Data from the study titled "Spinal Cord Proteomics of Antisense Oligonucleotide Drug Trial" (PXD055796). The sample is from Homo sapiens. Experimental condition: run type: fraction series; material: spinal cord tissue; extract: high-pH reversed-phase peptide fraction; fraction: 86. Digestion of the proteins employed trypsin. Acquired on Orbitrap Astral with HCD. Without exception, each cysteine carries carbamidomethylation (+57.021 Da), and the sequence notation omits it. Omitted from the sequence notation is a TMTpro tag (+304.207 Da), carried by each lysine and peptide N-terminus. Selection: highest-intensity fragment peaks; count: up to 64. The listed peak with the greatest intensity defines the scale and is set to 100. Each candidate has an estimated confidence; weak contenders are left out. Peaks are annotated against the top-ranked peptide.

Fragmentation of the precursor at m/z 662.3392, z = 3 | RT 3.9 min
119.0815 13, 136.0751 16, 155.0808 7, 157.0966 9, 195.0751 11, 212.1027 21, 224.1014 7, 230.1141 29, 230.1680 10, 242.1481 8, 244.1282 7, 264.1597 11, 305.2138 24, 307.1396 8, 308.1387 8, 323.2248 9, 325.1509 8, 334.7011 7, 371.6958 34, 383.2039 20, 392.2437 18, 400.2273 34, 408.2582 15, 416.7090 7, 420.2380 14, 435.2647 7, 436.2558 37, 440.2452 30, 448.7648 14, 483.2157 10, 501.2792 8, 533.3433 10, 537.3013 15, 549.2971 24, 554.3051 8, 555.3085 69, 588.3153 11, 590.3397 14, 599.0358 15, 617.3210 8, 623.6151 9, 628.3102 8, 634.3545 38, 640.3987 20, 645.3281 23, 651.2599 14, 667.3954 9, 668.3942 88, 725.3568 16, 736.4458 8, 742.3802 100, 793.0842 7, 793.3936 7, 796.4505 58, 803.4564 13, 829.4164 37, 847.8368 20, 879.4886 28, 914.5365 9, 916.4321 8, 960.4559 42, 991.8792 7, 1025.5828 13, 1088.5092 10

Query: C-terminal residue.
Arginine, symbol R.

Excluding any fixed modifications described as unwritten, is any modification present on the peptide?
No modifications to list.

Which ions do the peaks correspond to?
400.2273  y3+ +PQR
501.2792  y4+ +T
588.3153  y5+ +S
645.3281  y6+ +G
742.3802  y7+ +P
371.6958  y7++
829.4164  y8+ +S
960.4559  y9+ +M
1088.5092  y10+ +Q
392.2437  b1+ +S
555.3085  b2+ +Y
668.3942  b3+ +L
796.4505  b4+ +Q
383.2039  y3-NH3+
628.3102  y6-NH3+
725.3568  y7-NH3+
537.3013  b2-H2O+
879.4886  b5-H2O+
640.3987  a3+
155.0808  PG internal
212.1027  QT-H2O internal
230.1141  QT internal
242.1481  LQ internal
136.0751  imm. Y
305.2138  cleaved tag

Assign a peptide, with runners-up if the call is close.
SYLQTQMSPGSTPQR
Confidence in the match: near certain, 99%